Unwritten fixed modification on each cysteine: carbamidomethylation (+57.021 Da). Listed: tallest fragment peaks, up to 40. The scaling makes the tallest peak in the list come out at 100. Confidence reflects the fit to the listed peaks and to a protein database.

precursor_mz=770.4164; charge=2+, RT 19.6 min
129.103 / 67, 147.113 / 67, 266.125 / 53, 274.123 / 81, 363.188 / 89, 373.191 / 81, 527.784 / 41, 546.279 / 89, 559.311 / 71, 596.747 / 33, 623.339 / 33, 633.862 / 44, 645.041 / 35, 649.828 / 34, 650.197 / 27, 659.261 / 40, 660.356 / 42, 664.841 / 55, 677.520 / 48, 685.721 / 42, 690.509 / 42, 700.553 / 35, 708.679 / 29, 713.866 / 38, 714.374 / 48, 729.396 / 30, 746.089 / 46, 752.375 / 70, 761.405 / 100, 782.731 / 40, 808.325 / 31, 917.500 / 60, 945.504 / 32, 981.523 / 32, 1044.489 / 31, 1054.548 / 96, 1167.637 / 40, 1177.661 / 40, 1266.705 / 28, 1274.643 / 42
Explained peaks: parent-H2O 2+ at 761.405; y9 at 1054.548; y3 at 363.188; b2 at 274.123; b3 at 373.191; y5 at 559.311; b6 at 752.375; y1-H2O at 129.103; y1 at 147.113; y8 at 917.500; y12 2+ 13C at 714.374; y11 2+ at 633.862; y6 at 660.356; y9 2+ at 527.784; y10 at 1167.637; b10 at 1177.661; y12 2+ at 713.866; b5 at 623.339; b8 at 981.523; y11 at 1266.705
Match: LCVLHEKTPVSEK [99%]
Mods: only the fixed ones
Molecular formula: C67H114N18O21S
Error: +3.6 ppm
Bond coverage: 10 of 12
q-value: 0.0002
Taxon: Bos taurus
Neutral mass: 1538.818 Da

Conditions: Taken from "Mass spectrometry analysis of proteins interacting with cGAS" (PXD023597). The analysed material came from Homo sapiens. Sample details: strain: HEK293A; material: cell lysate immunoprecipitate; extract: S-protein agarose pull-down, SDS-PAGE gel slices, trypsin digest. Digest: trypsin. Acquired on LTQ Orbitrap Elite with HCD.